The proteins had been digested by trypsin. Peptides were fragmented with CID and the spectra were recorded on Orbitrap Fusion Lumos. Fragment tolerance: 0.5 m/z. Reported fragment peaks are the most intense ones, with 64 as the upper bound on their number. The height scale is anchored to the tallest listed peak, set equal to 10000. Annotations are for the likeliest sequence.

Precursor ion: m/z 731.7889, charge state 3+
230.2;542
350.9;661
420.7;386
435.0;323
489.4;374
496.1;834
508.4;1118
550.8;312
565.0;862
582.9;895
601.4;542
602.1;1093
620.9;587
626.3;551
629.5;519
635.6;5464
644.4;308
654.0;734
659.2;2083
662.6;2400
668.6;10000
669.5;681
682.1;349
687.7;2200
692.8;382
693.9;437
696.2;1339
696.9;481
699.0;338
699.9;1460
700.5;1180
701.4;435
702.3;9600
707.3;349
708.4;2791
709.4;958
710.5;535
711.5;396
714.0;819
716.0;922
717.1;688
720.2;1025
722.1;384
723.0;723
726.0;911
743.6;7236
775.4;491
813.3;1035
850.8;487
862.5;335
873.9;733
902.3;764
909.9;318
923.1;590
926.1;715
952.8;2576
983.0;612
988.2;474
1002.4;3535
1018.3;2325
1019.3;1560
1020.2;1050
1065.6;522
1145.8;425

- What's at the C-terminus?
  Alanine (A).

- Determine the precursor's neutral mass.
  M = (m/z − 1.00728) × 3 = 2192.345 Da.

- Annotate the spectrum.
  {"668.6": "b12(3+)", "702.3": "b13(3+)", "743.6": "b7(2+)", "635.6": "b11(3+)", "1002.4": "b12(2+)", "708.4": "y7", "952.8": "b11(2+)", "700.5": "b2", "508.4": "b5(2+)", "602.1": "b10(3+)", "709.4": "y7 13C", "726.0": "precursor-H2O(3+)", "582.9": "b9(3+)", "565.0": "b6(2+)", "496.1": "b7(3+)", "902.3": "b10(2+)", "873.9": "b9(2+)", "926.1": "y13(2+)", "350.9": "b2(2+)", "1065.6": "y8", "701.4": "b2 13C", "699.0": "y11(2+)", "435.0": "b4(2+)"}

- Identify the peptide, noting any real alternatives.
  [TMT6plex]-LK[TMT6plex]PAFIK[TMT6plex]PYGTVTA (0.99)

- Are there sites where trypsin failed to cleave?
  None were missed.

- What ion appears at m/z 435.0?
  mz=435.0; ion=b4(2+); description=the first 4 residues (LKPA), charge 2+

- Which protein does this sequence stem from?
  Trifunctional enzyme subunit beta, mitochondrial (Hadhb, Q60587), residues 293 to 306.